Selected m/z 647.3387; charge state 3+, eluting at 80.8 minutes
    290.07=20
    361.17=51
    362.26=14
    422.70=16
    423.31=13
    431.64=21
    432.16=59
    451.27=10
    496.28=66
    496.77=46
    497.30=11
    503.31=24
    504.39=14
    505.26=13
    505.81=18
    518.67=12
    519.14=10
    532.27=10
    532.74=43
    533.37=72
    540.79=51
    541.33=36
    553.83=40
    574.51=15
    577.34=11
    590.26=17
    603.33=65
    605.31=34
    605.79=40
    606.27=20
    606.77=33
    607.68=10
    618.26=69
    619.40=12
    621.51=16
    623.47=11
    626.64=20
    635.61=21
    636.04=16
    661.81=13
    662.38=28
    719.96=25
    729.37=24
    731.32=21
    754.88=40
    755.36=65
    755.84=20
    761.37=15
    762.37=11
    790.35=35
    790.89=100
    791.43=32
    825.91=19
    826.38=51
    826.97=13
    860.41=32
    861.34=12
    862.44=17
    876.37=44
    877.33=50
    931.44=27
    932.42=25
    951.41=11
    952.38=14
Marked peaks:
mz,ion
290.07,y2
361.17,y3
432.16,y4
503.31,y5
618.26,y6
731.32,y7
860.41,y8
931.44,y9
590.26,y11++
577.34,b4
761.37,b6
862.44,b7
540.79,b9++
605.79,b10++
661.81,b11++
755.36,b13++
790.89,b14++
826.38,b15++
496.28,b8-H2O++
362.26,y3 iso1
619.40,y6 iso1
861.34,y8 iso1
Interpretation: [TMTpro]-SGGAALTFAELDAAADR
Probability correct: 99%
Modified residues: a TMTpro tag on the N-terminus | Elemental formula: C77[13C]7H135N21[15N]2O29 | Precursor mass error: -1.5 ppm | Measured neutral mass: 1938.994 Da

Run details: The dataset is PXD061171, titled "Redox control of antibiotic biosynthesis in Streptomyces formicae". The sample was sourced from Streptomyces formicae. Sample conditions: material: whole-cell biomass; medium: SFM agar; time: 5 days growth. The proteins underwent trypsin digestion. How were the spectra acquired? On Orbitrap Eclipse, using CID. Fragment masses are of low resolution, good to about 0.5 m/z.